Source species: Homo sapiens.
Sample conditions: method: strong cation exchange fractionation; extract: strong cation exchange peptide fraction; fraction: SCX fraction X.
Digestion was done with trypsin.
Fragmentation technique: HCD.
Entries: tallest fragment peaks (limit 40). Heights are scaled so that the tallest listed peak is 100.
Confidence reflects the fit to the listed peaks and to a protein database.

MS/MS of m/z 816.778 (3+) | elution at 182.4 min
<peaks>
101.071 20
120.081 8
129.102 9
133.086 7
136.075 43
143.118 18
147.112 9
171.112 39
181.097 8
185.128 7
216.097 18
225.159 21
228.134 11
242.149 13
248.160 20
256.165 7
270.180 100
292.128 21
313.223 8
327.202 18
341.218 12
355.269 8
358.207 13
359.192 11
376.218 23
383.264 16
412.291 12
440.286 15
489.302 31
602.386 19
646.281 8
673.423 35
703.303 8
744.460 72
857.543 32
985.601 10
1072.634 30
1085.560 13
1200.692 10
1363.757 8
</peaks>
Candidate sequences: {"GLVLGPSDFAQYQSQIAALLQTK": "99%"}
Formula: C111H178N28O34
Monoisotopic mass: 2447.3060 Da
Protein match: Transcription factor Sp5 (SP5, Q6BEB4)
Residues: 239-261
Protein's organism: Homo sapiens
Fragment ions:
101.07 immonium Q
120.08 immonium F
129.10 y1-H2O
136.08 immonium Y
143.12 a2
147.11 y1
171.11 b2
185.13 IA internal
216.10 QS internal
242.15 QI internal
248.16 y2
256.17 IAA internal
270.18 b3
292.13 QY internal
355.27 a4
358.21 y3-H2O
359.19 y3-NH3
376.22 y3
383.26 b4
412.29 a5
440.29 b5
489.30 y4
602.39 y5
646.28 PSDFAQ internal
673.42 y6
744.46 y7
857.54 y8
985.60 y9
1072.63 y10
1085.56 b11
1200.69 y11
1363.76 y12